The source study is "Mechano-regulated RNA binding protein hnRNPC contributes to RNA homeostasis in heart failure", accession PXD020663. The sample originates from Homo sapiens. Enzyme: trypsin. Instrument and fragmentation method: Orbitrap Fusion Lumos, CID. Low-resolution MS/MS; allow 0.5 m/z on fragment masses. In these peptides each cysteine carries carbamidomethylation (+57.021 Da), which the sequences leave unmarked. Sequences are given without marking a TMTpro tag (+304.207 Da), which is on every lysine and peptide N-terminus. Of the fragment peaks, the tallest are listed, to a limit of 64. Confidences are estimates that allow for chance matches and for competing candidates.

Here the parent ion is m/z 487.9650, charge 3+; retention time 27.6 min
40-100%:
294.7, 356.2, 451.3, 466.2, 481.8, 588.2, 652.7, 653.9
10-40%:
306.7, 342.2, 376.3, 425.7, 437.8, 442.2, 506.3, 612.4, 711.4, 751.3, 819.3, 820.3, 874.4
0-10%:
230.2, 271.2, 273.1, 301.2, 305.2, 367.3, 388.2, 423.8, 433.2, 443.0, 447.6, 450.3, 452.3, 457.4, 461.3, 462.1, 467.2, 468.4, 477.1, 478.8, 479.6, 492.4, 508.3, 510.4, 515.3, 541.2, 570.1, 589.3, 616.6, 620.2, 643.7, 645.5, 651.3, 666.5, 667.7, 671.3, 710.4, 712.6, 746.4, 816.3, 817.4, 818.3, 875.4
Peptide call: HVAVYHK (high, 99%)
Formula: C56[13C]14H110N14[15N]4O15
Theoretical neutral mass: 1460.8749 Da
Backbone bonds with an ion: 6 of 6
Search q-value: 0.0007
Protein: Carnitine O-palmitoyltransferase 1, muscle isoform (CPT1B, Q92523)
Position in protein: 334-340
Protein's organism: Homo sapiens
Peaks accounted for: [(451.3, "y1"), (588.2, "y2"), (294.7, "y2 2+"), (751.3, "y3"), (376.3, "y3 2+"), (425.7, "y4 2+"), (461.3, "y5 2+"), (442.2, "b1"), (541.2, "b2"), (271.2, "b2 2+"), (612.4, "b3"), (306.7, "b3 2+"), (711.4, "b4"), (356.2, "b4 2+"), (874.4, "b5"), (437.8, "b5 2+"), (506.3, "b6 2+"), (481.8, "precursor-H2O 3+"), (452.3, "y1 isotope"), (589.3, "y2 isotope"), (712.6, "b4 isotope"), (875.4, "b5 isotope")]